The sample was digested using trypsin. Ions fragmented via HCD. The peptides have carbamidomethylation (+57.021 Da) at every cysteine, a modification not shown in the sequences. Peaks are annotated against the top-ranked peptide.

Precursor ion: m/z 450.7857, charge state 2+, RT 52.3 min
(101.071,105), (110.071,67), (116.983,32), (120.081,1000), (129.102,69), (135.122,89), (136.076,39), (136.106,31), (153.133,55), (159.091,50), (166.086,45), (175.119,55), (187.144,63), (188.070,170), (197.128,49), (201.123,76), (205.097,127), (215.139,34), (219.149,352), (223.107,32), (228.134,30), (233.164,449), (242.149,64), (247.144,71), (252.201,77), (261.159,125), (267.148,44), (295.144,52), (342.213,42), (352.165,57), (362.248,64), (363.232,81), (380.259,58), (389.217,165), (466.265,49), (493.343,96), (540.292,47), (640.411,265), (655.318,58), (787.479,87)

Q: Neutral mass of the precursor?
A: By the relation M = (m/z − 1.00728) × 2, M is 899.557 Da.

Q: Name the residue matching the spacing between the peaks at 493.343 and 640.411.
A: A residue mass of 147.068, that of phenylalanine (F), matches the observed gap of 147.068.

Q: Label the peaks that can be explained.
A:
153.133  y1
252.201  y2
380.259  y3
493.343  y4
640.411  y5
787.479  y6
261.159  b2
135.122  y1-H2O
136.106  y1-NH3
362.248  y3-H2O
363.232  y3-NH3
233.164  a2
228.134  int(QV)
242.149  int(LQ)
267.148  int(FF-CO)
295.144  int(FF)
389.217  int(FLQ)
101.071  immonium Q
120.081  immonium F

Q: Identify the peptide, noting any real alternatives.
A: {"LFFLQVK(+6.02)": 0.99}